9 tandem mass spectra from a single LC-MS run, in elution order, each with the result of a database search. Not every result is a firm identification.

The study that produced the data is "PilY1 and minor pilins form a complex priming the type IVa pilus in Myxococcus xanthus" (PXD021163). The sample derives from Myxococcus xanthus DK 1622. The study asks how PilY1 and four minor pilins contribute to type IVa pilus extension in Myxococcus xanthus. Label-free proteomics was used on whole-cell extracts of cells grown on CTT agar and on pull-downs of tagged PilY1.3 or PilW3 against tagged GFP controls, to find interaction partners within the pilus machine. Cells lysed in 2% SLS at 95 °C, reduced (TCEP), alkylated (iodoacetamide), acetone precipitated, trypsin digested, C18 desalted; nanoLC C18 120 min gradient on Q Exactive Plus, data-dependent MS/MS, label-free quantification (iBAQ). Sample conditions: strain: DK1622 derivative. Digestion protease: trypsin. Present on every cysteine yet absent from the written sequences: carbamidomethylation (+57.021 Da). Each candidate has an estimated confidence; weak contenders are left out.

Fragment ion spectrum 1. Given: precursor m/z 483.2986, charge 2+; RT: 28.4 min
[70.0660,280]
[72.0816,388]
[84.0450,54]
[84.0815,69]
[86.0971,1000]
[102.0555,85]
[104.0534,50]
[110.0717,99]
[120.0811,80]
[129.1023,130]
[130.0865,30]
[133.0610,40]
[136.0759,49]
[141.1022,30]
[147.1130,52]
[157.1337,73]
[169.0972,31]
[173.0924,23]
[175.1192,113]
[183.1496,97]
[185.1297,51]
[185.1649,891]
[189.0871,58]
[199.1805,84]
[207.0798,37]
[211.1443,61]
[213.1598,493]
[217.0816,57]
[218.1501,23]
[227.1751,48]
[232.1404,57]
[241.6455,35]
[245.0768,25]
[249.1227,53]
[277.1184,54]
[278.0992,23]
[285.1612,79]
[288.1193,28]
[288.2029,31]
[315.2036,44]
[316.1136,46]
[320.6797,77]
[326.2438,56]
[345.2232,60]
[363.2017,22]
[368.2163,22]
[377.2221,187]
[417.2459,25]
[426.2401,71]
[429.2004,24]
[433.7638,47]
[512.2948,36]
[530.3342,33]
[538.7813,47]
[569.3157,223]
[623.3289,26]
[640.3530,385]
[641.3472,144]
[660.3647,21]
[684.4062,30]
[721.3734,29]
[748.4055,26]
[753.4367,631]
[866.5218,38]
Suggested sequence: VILASHLGR [very likely, 90%]
Fragment annotation: imm L/I (86.0971), a2 (185.1649), y7 (753.4367), b2 (213.1598), imm V (72.0816), y6 (640.3530), y5 (569.3157), y7(2+) (377.2221), y1 (175.1192), imm H (110.0717), internal IL-CO (199.1805), y5(2+) (285.1612), y6(2+) (320.6797), internal LA-CO (157.1337), y3 (345.2232), y2 (232.1404), b3 (326.2438), internal LA (185.1297), internal IL (227.1751), y8(2+) (433.7638), y8 (866.5218), y4(2+) (241.6455), y6-NH3 (623.3289), y7-H2O(2+) (368.2163)

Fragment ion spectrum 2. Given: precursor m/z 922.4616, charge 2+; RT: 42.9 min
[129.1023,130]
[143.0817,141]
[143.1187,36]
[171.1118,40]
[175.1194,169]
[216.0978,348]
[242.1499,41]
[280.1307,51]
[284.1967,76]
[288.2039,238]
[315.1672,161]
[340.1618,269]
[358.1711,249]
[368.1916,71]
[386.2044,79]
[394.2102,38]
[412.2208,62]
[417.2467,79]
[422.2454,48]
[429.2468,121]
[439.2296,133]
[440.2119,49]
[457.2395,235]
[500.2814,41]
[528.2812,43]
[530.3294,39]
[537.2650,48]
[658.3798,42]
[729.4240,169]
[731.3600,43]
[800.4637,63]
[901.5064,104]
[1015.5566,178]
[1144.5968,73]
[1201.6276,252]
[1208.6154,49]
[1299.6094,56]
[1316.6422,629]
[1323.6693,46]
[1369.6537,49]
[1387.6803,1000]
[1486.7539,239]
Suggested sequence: unidentified

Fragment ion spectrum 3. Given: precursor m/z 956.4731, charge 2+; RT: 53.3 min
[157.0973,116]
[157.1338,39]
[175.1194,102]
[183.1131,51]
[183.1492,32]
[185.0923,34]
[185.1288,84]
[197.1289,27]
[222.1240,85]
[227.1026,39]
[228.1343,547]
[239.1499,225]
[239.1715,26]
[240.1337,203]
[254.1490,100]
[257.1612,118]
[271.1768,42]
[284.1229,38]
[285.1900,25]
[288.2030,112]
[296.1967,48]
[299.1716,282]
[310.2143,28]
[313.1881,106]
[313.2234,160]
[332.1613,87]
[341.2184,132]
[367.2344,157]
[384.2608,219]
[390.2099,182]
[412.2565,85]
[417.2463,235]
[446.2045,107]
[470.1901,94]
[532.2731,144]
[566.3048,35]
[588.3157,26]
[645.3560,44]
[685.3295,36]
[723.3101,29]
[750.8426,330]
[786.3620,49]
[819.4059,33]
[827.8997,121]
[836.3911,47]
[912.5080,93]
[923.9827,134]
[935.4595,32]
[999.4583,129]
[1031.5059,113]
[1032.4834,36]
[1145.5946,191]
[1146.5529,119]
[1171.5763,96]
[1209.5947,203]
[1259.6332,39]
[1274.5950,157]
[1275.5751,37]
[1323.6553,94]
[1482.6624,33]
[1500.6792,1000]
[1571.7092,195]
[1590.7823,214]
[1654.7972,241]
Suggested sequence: no peptide assigned

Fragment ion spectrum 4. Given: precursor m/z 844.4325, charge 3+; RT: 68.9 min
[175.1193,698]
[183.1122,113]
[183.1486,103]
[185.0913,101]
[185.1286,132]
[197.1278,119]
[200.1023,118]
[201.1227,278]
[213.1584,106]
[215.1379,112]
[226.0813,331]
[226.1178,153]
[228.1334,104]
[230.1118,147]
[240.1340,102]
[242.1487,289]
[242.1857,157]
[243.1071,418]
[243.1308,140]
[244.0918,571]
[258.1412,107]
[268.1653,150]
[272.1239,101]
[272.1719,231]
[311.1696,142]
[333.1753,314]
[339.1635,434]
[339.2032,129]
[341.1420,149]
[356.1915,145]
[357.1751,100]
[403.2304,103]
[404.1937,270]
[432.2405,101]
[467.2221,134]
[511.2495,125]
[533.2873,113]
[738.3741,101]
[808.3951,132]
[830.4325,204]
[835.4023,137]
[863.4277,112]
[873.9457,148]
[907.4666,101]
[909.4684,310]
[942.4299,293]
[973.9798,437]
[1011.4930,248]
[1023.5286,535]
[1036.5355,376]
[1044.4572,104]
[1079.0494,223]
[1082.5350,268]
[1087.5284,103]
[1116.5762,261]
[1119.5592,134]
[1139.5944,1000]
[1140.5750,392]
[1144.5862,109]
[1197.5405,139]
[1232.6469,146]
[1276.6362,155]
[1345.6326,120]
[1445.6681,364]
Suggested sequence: not identified

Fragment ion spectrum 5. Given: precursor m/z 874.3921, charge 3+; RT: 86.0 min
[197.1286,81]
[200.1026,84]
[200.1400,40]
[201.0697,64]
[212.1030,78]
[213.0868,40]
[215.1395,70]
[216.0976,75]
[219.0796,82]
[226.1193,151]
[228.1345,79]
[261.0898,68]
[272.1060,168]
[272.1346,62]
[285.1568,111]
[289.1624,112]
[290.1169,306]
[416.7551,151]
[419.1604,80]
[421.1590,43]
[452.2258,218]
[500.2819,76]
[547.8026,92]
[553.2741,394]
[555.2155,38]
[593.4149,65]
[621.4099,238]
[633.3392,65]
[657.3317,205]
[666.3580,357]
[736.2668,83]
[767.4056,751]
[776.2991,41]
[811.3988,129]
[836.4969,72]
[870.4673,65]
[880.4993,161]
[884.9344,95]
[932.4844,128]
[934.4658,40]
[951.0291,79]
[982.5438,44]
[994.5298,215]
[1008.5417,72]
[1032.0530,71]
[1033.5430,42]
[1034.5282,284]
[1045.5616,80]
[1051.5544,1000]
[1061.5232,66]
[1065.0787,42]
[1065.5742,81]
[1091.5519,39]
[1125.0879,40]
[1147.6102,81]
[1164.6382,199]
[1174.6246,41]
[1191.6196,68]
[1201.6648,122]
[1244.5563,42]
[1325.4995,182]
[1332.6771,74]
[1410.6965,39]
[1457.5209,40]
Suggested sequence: unknown

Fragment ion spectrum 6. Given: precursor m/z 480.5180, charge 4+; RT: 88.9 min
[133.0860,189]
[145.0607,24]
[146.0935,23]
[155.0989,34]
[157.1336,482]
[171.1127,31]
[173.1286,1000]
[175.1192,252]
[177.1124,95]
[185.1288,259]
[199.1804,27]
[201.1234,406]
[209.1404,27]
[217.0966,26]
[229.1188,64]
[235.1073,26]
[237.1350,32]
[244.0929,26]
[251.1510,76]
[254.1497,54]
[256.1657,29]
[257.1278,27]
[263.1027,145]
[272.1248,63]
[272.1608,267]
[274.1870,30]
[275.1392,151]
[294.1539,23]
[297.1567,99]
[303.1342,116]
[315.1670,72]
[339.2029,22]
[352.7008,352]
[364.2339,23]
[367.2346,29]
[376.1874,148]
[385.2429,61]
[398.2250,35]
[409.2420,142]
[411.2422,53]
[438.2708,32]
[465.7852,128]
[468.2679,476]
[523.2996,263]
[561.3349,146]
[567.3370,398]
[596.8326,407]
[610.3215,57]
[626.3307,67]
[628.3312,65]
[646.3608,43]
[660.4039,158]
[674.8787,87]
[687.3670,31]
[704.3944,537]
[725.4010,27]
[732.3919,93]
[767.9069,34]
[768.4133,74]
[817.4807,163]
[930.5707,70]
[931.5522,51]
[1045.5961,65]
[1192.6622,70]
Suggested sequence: none found

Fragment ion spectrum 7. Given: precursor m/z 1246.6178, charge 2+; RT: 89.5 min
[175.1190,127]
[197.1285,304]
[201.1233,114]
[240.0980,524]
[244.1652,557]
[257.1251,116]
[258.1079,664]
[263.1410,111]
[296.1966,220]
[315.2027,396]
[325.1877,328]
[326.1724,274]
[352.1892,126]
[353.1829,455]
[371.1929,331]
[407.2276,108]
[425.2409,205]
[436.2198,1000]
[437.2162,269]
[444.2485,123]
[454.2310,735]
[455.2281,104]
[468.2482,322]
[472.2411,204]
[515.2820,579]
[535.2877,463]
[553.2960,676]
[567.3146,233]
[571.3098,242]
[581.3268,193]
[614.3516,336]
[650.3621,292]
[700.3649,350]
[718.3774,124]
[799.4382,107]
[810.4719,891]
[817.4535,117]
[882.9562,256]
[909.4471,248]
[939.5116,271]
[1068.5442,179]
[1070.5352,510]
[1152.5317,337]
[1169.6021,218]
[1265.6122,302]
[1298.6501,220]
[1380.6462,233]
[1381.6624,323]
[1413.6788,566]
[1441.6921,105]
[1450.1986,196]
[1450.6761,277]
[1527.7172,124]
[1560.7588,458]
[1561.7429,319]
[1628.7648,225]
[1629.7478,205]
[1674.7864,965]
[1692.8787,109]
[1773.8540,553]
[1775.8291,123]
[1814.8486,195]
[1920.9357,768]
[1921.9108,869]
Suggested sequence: no confident match

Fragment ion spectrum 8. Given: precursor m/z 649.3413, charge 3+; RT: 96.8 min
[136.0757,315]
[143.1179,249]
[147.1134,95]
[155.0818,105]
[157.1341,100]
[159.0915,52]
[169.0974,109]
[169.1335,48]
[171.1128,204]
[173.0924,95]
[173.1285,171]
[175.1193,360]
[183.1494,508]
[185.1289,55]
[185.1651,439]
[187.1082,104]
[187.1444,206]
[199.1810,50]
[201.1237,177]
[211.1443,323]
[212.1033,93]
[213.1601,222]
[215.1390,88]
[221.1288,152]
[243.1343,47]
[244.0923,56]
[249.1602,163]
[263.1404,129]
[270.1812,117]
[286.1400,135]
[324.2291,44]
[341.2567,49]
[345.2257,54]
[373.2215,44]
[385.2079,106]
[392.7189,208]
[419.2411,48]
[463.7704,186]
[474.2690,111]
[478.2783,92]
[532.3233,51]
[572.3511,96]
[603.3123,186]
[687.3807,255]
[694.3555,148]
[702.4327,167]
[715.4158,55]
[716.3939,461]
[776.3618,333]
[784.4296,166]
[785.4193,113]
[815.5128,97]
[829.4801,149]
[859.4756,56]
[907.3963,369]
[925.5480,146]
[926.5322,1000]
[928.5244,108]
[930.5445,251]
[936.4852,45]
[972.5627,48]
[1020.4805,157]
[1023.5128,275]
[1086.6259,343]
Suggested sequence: none found

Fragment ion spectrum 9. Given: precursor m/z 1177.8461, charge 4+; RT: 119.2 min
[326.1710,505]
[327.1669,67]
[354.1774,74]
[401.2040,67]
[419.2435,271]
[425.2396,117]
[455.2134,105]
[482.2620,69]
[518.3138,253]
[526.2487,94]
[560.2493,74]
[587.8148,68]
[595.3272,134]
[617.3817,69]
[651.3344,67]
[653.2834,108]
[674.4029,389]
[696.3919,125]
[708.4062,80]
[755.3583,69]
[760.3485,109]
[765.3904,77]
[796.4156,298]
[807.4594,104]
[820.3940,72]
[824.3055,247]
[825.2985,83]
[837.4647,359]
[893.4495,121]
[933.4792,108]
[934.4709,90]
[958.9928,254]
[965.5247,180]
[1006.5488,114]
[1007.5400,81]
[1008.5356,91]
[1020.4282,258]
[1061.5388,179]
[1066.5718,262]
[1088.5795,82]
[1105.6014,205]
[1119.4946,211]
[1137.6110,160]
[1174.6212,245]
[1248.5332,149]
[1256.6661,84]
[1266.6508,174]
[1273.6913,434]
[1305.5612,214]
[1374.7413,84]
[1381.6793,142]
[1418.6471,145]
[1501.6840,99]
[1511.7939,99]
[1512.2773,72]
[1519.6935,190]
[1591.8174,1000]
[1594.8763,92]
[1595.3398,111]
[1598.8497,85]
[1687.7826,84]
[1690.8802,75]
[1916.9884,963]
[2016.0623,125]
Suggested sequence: none found